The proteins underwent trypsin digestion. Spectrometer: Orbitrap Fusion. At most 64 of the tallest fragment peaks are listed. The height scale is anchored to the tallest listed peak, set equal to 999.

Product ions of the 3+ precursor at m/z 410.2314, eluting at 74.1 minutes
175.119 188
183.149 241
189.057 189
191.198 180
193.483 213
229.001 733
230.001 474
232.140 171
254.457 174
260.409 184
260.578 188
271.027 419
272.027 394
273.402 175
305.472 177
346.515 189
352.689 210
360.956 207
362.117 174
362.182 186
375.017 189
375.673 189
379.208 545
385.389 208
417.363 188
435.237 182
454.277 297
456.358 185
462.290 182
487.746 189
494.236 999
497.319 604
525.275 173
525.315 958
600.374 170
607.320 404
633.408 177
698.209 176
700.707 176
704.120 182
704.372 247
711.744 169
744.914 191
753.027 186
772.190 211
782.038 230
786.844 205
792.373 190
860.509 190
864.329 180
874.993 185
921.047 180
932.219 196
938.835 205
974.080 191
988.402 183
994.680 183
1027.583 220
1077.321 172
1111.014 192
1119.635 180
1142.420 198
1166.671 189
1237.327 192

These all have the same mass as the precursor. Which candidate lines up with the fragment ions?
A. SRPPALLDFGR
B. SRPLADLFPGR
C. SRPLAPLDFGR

Candidate C, SRPLAPLDFGR.

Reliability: 99%
Ion assignments: 175.119 y1+; 232.140 y2+; 352.689 y6++; 362.182 y3-NH3+; 379.208 y3+; 454.277 b4+; 494.236 y4+; 497.319 a5+; 525.315 b5+; 607.320 y5+; 704.372 y6+